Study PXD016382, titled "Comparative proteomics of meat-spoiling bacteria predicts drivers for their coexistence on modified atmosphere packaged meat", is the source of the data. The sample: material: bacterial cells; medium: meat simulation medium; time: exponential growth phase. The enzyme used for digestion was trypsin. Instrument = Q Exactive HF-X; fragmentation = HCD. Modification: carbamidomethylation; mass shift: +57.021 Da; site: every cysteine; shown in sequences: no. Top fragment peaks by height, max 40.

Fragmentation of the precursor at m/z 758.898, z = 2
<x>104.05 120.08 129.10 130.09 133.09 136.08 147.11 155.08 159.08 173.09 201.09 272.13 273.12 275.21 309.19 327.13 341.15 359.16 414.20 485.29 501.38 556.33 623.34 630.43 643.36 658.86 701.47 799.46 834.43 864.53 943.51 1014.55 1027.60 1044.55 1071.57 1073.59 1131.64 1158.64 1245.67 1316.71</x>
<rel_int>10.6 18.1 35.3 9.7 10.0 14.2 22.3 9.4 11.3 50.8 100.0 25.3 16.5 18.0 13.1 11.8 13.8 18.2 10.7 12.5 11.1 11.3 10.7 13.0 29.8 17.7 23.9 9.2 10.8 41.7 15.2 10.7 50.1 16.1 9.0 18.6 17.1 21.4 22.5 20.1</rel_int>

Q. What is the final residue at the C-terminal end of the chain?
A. K = lysine.

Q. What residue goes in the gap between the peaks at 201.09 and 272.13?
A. The peaks are 71.04 apart, matching alanine (A) with residue mass 71.04.

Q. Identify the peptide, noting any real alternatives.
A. AEASMYYAELLKK
Confidence: firm
Alternative assignments: -

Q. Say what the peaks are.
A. {"104.05": "imm M", "129.10": "y1-H2O", "130.09": "y1-NH3", "136.08": "imm Y", "147.11": "y1", "159.08": "internal-AS", "173.09": "a2", "201.09": "b2", "272.13": "b3", "275.21": "y2", "341.15": "b4-H2O", "359.16": "b4", "501.38": "y4", "623.34": "y10++", "630.43": "y5", "658.86": "y11++", "701.47": "y6", "864.53": "y7", "1027.60": "y8", "1158.64": "y9", "1245.67": "y10", "1316.71": "y11"}

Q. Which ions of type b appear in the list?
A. b2, b3 and b4.

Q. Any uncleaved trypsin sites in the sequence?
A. Number missed: 1, directly after K12.

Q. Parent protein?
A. Putative pre-16S rRNA nuclease (CKN69_11370, A0A2R8A1L7, Carnobacterium divergens), residues 73 to 85.